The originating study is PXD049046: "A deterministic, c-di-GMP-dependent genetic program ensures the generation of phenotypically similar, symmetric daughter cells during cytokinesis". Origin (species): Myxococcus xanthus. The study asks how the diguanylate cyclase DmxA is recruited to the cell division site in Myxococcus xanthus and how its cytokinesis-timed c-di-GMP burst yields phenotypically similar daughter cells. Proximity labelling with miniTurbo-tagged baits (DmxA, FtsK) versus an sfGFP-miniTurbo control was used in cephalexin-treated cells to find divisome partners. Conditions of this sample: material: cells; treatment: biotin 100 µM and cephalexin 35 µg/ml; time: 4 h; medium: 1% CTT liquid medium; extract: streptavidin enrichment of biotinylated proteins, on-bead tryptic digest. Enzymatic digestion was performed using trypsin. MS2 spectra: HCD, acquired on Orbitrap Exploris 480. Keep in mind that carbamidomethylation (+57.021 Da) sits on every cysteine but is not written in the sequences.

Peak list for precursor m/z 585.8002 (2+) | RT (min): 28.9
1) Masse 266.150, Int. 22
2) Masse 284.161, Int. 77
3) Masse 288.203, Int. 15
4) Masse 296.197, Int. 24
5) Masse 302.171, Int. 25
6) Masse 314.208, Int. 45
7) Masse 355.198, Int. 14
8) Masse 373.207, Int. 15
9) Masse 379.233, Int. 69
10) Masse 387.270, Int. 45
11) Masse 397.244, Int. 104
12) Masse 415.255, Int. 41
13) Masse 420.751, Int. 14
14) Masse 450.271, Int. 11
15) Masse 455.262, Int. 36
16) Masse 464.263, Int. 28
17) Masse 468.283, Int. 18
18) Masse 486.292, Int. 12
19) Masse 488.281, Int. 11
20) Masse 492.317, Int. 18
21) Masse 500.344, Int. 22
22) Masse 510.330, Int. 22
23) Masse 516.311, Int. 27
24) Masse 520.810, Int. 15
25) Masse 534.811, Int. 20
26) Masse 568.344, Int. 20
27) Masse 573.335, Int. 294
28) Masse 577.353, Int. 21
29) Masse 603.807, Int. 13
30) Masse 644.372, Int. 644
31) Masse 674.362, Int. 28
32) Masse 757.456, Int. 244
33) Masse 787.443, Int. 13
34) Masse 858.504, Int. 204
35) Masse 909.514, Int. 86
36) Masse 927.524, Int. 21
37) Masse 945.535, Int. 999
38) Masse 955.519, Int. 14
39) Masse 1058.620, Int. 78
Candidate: YGYLWLAER (prob. 0.90)
Modified residues: none
Error: -0.9 ppm
Matched intensity: 1%
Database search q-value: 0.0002
Order taken from the database: Y1-Y3, L6-R9
Fragment annotation:
1) Masse 266.150, Int. 22 <?>
2) Masse 284.161, Int. 77 <?>
3) Masse 288.203, Int. 15 <?>
4) Masse 296.197, Int. 24 <?>
5) Masse 302.171, Int. 25 <?>
6) Masse 314.208, Int. 45 <?>
7) Masse 355.198, Int. 14 <?>
8) Masse 373.207, Int. 15 <?>
9) Masse 379.233, Int. 69 <?>
10) Masse 387.270, Int. 45 <?>
11) Masse 397.244, Int. 104 <?>
12) Masse 415.255, Int. 41 <?>
13) Masse 420.751, Int. 14 <?>
14) Masse 450.271, Int. 11 <?>
15) Masse 455.262, Int. 36 <?>
16) Masse 464.263, Int. 28 <?>
17) Masse 468.283, Int. 18 <?>
18) Masse 486.292, Int. 12 <?>
19) Masse 488.281, Int. 11 <y4>
20) Masse 492.317, Int. 18 <?>
21) Masse 500.344, Int. 22 <?>
22) Masse 510.330, Int. 22 <?>
23) Masse 516.311, Int. 27 <?>
24) Masse 520.810, Int. 15 <?>
25) Masse 534.811, Int. 20 <?>
26) Masse 568.344, Int. 20 <?>
27) Masse 573.335, Int. 294 <?>
28) Masse 577.353, Int. 21 <?>
29) Masse 603.807, Int. 13 <?>
30) Masse 644.372, Int. 644 <?>
31) Masse 674.362, Int. 28 <y5>
32) Masse 757.456, Int. 244 <?>
33) Masse 787.443, Int. 13 <y6>
34) Masse 858.504, Int. 204 <?>
35) Masse 909.514, Int. 86 <?>
36) Masse 927.524, Int. 21 <?>
37) Masse 945.535, Int. 999 <?>
38) Masse 955.519, Int. 14 <?>
39) Masse 1058.620, Int. 78 <?>
Likely also present: LLSTIAGEVLR (2+, m/z 586.36): y2 288.203, b3 314.208, y3 387.270, b4 415.255, y4 516.311, y5 573.335, y6 644.372, y7 757.456, y8 858.504, y9 945.535, y10 1058.620